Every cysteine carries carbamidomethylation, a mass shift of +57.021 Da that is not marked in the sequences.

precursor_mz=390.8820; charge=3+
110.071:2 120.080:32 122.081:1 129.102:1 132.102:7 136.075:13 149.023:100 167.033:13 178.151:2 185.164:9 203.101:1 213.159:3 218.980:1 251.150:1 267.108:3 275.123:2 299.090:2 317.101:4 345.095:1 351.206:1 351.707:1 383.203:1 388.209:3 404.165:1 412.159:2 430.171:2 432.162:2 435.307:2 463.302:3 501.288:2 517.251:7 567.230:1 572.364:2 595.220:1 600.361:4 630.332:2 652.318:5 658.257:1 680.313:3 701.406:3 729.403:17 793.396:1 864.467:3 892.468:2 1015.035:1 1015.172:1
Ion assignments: y1 (132.102); b2 (213.159); b4 (463.302); b5 (600.361); b6 (729.403); b7 (892.468); a2 (185.164); a4 (435.307); a5 (572.364); a6 (701.406); a7 (864.467); internal LHH (388.209); internal HHE (404.165); internal HEY-H2O (412.159); internal HEY (430.171); internal LHHE (517.251); internal HHEY (567.230); H immonium (110.071); F immonium (120.080); Y immonium (136.075)
Proposed peptide: VILHHEYFL [confident, 99%]
Modified residues: none; Chemical formula: C58H83N13O13; Precursor error: +0.7 ppm; Bond coverage: 6 of 8; Source protein: U5 small nuclear ribonucleoprotein 200 kDa helicase (SNRNP200, O75643); Residues: 1232-1240; Neutral mass: 1169.624 Da; Order not fixed by the main ion series: V1-I2, L3-H4

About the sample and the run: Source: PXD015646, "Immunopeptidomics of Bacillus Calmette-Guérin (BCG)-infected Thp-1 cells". Conditions of this sample: organism: Homo sapiens infected with Mycobacterium bovis BCG; strain: THP-1; material: macrophage-like cells (PMA-differentiated); treatment: infection with BCG-GFP; extract: HLA class I-bound peptides (W6/32 immunoprecipitation); fraction: pooled odd HPLC fractions. The workflow contained no protease digestion step. Instrument: Orbitrap Fusion Lumos.